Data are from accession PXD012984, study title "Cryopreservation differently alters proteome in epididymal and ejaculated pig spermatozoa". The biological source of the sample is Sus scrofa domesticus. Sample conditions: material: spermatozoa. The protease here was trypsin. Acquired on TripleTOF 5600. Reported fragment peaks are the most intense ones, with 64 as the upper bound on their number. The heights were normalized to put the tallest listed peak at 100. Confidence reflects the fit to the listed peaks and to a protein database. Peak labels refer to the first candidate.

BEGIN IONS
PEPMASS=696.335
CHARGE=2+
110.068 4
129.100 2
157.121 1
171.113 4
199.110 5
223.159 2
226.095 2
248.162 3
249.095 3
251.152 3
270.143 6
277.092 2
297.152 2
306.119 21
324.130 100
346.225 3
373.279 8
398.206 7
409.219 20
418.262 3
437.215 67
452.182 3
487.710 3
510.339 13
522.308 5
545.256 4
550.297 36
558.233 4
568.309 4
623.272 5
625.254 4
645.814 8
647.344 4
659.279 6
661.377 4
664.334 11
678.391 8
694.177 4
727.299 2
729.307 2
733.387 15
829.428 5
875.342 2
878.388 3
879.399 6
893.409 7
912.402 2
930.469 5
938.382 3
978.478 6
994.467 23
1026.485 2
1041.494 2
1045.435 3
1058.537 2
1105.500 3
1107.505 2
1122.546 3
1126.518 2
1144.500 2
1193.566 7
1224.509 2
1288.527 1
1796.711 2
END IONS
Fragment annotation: [(171.113, "a2"), (199.110, "b2"), (248.162, "y2"), (270.143, "b3"), (398.206, "b4"), (418.262, "y4"), (558.233, "internal-PAQTC(+57.02)"), (645.814, "y12++"), (659.279, "b6"), (664.334, "parent-CH4SO++"), (733.387, "y7"), (893.409, "y8"), (930.469, "y9-CH4SO"), (994.467, "y9"), (1045.435, "b10"), (1105.500, "y10-NH3"), (1122.546, "y10"), (1126.518, "b11-H2O"), (1144.500, "b11"), (1193.566, "y11")]
Peptide: TPAQTC(+57.02)PM(+15.99)AAVTK (near certain)
Modified residues: carbamidomethylation on C6 and oxidation on M8 | Monoisotopic mass: 1390.6585 Da | Bond coverage: 9 of 12 | Precursor neutral mass: 1390.655 Da